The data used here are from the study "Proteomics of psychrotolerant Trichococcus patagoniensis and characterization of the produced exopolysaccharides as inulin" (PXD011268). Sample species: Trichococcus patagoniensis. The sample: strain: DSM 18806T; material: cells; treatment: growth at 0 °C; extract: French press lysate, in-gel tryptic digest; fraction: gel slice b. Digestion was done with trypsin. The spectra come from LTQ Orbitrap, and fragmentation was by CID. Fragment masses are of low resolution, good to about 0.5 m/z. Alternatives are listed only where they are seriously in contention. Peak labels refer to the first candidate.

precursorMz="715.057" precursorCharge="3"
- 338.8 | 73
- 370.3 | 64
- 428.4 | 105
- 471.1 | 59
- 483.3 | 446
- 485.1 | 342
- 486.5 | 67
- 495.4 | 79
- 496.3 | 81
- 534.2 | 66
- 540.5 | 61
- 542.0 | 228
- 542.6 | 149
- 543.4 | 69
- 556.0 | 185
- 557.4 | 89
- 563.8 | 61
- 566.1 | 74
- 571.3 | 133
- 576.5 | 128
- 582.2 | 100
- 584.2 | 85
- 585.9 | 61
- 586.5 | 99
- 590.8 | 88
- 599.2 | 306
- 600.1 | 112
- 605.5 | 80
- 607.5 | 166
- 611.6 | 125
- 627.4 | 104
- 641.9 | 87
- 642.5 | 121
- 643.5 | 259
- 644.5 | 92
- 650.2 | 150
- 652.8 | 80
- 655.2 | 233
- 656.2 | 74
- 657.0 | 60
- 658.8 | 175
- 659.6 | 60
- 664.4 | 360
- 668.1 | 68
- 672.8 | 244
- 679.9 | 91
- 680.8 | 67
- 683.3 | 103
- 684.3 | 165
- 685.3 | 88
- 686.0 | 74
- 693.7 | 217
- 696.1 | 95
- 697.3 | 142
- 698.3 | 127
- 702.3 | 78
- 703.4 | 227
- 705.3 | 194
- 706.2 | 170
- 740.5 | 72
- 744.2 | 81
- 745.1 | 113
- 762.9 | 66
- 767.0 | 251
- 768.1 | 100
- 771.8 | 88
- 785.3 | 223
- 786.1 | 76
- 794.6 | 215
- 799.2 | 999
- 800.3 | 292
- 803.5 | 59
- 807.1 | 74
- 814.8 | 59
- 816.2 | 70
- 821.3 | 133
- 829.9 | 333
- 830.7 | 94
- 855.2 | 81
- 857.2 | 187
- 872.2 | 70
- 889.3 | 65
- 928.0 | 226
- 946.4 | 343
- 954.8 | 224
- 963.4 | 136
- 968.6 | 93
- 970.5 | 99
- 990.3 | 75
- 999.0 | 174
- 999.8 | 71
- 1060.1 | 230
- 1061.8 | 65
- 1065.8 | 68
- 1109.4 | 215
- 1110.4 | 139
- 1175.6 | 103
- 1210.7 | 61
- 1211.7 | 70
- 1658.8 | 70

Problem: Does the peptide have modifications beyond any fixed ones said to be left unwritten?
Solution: No, there is none to report.

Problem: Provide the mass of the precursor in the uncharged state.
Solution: The expression (m/z − 1.00728) × 3 evaluates to 2142.149 Da.

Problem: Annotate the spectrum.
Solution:
* 485.1 = y5
* 556.0 = y6 +A
* 655.2 = y7 +V
* 799.2 = y9 +SG
* 946.4 = y10 +F
* 1175.6 = y12 +DN
* 702.3 = y14^2 +DI
* 767.0 = y15^2 +E
* 696.1 = y20^3
* 483.3 = b5
* 855.2 = b8 +KED
* 542.0 = b10^2 +ID
* 599.2 = b11^2 +N
* 672.8 = b12^2 +F
* 745.1 = b14^2 +SG
* 794.6 = b15^2 +V
* 1658.8 = b16 +A
* 829.9 = b16^2
* 963.4 = b19^2 +PVA
* 999.0 = b20^2 +A
* 785.3 = b15-H2O^2
* 928.0 = b18^2 or y18-H2O^2
* 656.2 = y7 isotope
* 800.3 = y9 isotope

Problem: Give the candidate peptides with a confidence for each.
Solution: GGRVLKEDIDNFSGVAPVAAK
Assignment confidence: 0.99
Other possibilities: -

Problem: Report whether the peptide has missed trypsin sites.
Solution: Missed sites: 2, after R3 and K6.

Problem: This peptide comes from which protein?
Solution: Dihydrolipoamide acetyltransferase component of pyruvate dehydrogenase complex (C8U37_101219, A0A2T5IRD0), residues 252 to 272.

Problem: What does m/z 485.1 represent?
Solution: The identity of the m/z 485.1 peak is y5: the last 5 residues (PVAAK), charge 1+.

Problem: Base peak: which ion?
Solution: That's y9 at m/z 799.2, in other words the last 9 residues (SGVAPVAAK), charge 1+.